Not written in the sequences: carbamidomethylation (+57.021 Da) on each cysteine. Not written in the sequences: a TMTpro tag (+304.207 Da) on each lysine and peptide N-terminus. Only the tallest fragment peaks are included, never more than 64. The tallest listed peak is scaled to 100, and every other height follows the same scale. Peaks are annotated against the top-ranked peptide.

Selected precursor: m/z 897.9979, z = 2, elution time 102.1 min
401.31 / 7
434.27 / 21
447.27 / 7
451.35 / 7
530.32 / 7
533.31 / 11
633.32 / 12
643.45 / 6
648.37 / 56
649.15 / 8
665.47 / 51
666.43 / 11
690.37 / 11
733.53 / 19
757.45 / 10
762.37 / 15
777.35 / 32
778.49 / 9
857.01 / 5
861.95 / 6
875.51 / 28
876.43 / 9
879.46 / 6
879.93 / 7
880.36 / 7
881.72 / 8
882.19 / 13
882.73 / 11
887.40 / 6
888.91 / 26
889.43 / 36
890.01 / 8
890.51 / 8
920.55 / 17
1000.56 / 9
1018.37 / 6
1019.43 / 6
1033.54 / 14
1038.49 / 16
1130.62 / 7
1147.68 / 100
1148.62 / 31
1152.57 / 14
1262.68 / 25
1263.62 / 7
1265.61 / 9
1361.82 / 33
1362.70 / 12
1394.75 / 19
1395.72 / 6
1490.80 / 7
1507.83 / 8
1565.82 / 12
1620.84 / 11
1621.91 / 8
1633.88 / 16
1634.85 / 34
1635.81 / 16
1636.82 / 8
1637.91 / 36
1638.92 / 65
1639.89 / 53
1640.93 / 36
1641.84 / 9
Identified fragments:
401.31  y(3)
530.32  y(4)
643.45  y(5)
757.45  y(6)
920.55  y(7)
1033.54  y(8)
1147.68  y(9)
1262.68  y(10)
1361.82  y(11)
434.27  b(1)
533.31  b(2)
648.37  b(3)
762.37  b(4)
875.51  b(5)
1038.49  b(6)
1152.57  b(7)
1265.61  b(8)
1394.75  b(9)
1507.83  b(10)
1620.84  b(11)
1130.62  y(9)-NH3
1490.80  b(10)-NH3
889.43  parent-H2O^2+
876.43  b(5) isotope
1148.62  y(9) isotope
1263.62  y(10) isotope
1362.70  y(11) isotope
1395.72  b(9) isotope
1621.91  b(11) isotope
Ranked matches:
1. EVDNLYNIEILR, almost certain
Precursor error: -2.0 ppm
Share of listed intensity explained: 49%
Bond coverage: 11 of 11
Protein match: Borealin (CDCA8, Q53HL2)
Protein's organism: Homo sapiens

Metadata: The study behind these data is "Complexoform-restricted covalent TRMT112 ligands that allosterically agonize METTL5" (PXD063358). Species sampled: Homo sapiens. Experimental condition: strain: Ramos; material: cells; extract: streptavidin enrichment of probe-labelled proteins (protein-directed ABPP); method: TMT multiplex, MS3, Orbitrap; multiplexed conditions: DMSO or competitors FWG-1A, FWG-1B, FWG-2A, FWG-2B (50 µM, 3 h) followed by alkyne probes FWG-3A, FWG-3B, FWG-4A, FWG-4B (10 µM, 1 h); fraction: 06. Enzyme: trypsin. Ions fragmented via CID. Fragment m/z values are accurate only to about 0.5.